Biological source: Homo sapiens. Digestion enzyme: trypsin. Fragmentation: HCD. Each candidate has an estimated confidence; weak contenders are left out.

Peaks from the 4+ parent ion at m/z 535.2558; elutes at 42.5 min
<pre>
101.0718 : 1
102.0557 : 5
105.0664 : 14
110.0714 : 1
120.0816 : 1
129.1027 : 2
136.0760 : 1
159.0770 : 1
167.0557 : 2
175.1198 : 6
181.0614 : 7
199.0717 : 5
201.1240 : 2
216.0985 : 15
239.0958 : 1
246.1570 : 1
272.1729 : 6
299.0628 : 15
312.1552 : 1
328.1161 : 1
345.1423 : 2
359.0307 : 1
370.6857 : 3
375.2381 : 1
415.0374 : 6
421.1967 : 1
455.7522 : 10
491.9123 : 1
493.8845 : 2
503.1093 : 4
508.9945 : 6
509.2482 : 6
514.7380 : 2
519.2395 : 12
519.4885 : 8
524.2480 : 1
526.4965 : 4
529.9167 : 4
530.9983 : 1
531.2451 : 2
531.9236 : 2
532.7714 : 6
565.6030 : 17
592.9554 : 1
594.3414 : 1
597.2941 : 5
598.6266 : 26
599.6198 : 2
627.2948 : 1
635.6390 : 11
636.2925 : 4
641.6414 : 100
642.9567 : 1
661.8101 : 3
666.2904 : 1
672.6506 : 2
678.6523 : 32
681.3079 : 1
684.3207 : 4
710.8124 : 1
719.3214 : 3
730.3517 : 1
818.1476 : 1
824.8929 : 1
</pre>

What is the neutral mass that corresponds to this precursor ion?
2136.994 Da, obtained as 4 × (m/z − 1.00728).

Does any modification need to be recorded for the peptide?
None to report.

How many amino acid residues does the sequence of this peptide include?
It has 18 residues.

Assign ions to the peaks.
  175.1198 y1
  375.2381 y3
  532.7714 y9^2+
  597.2941 y10^2+
  661.8101 y11^2+
  719.3214 y12^2+
  531.9236 y13^3+
  565.6030 y14^3+
  598.6266 y15^3+
  641.6414 y16^3+
  684.3207 y17^3+
  216.0985 b2
  345.1423 b3
  710.8124 y12-NH3^2+
  199.0717 b2-NH3
  328.1161 b3-NH3
  530.9983 prec-NH3^4+
  201.1240 int. VT
  101.0718 Q immonium
  102.0557 E immonium
  531.2451 prec-NH3^4+ 13C

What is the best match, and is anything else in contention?
SQEVTRDEESTRSEEVTR (0.99)

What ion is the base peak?
At m/z 641.6414 the ion is y16^3+, which denotes the last 16 residues (EVTRDEESTRSEEVTR), charge 3+.

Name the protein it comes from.
BAG family molecular chaperone regulator 1 (BAG1, Q99933), residues 119 to 136.

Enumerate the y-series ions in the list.
y1, y3, y9, y10, y11, y12, y13, y14, y15, y16 and y17.

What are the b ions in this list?
b2 and b3.